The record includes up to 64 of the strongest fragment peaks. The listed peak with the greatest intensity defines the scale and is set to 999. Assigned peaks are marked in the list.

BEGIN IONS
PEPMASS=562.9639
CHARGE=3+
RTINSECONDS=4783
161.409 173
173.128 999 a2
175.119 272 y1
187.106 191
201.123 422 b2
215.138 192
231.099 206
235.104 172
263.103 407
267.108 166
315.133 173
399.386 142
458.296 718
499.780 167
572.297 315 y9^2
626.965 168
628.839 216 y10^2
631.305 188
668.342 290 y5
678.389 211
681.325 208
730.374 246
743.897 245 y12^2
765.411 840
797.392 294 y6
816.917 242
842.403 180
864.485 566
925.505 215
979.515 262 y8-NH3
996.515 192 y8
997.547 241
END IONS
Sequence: SLTELFAKENHELR
ID confidence: 0.99
Elemental formula: C74H119N21O24 | Monoisotopic mass: 1685.8737 Da | Precursor error: -2.3 ppm | Intensity explained: 37% | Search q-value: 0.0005 | Taxon: Mus musculus | Neutral mass: 1685.870 Da

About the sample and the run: This sample is of Mus musculus origin. Proteolysis was carried out with trypsin. Fragmentation: HCD; instrument: Orbitrap Exploris 480.